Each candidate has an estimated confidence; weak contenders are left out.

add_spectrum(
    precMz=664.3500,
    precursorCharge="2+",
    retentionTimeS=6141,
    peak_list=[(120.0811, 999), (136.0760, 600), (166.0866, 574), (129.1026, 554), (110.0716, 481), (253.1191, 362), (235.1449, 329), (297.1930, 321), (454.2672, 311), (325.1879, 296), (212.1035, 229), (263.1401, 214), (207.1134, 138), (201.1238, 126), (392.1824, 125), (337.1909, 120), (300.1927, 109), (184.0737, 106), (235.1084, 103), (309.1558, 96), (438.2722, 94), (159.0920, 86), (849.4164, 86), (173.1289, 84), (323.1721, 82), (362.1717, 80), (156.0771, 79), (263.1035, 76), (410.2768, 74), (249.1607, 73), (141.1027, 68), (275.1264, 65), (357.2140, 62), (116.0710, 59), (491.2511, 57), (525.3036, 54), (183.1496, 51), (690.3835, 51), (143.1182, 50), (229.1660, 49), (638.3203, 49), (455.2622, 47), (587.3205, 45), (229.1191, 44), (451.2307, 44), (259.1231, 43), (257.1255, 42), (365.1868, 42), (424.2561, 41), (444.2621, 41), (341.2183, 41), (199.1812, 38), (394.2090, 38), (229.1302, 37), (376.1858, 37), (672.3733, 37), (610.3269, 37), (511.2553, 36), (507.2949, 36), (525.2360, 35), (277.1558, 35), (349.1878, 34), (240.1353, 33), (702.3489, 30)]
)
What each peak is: y1 +F (166.0866); y2 +S (253.1191); y7 (690.3835); b2 +VY (263.1401); b4 +ID (491.2511); b5 +F (638.3203); b8 +PGG (849.4164); y2-H2O (235.1084); y7-H2O (672.3733); a2 (235.1449); a5 (610.3269); internal LS-CO (173.1289); internal LS (201.1238); internal PGG (212.1035); internal ID (229.1191); internal YI-CO (249.1607); internal DF (263.1035); internal YI (277.1558); internal PGGI (325.1879); internal GGIL (341.2183); internal IDF (376.1858); internal YID (392.1824); internal PGGIL (438.2722); internal PGGILS (525.3036); immonium F (120.0811); immonium Y (136.0760)
Sequence: VYIDFPGGILSF
Estimated probability: 99%
Runners-up: none
Theoretical neutral mass: 1326.6860 Da
Mass error: -0.4 ppm
Intensity explained: 57%
Cleavages seen: 6 of 11
Precursor neutral mass: 1326.685 Da
Residues the ladder does not order: V1-Y2, I3-D4, P6-G8

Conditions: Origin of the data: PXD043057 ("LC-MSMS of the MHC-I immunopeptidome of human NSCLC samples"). Organism: Homo sapiens. The peptides were not produced by a protease digestion step. Spectra were acquired on orbitrap.